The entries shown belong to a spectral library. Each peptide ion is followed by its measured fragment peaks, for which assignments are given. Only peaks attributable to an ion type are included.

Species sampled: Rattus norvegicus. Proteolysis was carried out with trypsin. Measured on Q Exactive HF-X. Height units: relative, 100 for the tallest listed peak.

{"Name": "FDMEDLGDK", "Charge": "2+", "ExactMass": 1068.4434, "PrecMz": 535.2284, "mz_array": [922.370, 807.360, 676.310, 547.270, 491.140, 432.250, 319.160, 286.140, 263.100, 262.140, 235.110], "intensity_array": [86, 100, 56, 57, 21, 85, 81, 19, 72, 22, 88], "label": ["y8", "y7", "y6", "y5", "internal DMED", "y4", "y3", "internal DLG", "b2", "y2", "a2"]}
Match confidence: 99%

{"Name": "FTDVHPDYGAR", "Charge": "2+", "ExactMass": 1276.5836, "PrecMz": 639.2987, "mz_array": [1029.470, 914.450, 815.380, 678.320, 661.290, 600.280, 581.270, 572.280, 565.760, 564.240, 515.240, 466.240, 463.220, 457.730, 453.210, 449.210, 435.220, 408.190, 399.190, 364.150, 352.160, 346.140, 339.660, 249.120, 231.110, 221.130], "intensity_array": [9, 6, 24, 100, 4, 10, 7, 12, 5, 3, 4, 49, 4, 3, 7, 3, 9, 18, 8, 23, 4, 15, 4, 5, 5, 8], "label": ["y9", "y8", "y7", "y6", "y6-17", "b5", "y5", "a5", "y10^2", "y5-17", "y9^2", "y4", "b4", "y8^2", "internal TDVH", "y4-17", "a4", "y7^2", "y7-18^2", "b3", "internal DVH", "b3-18", "y6^2", "b2", "b2-18", "a2"]}
Match confidence: 99%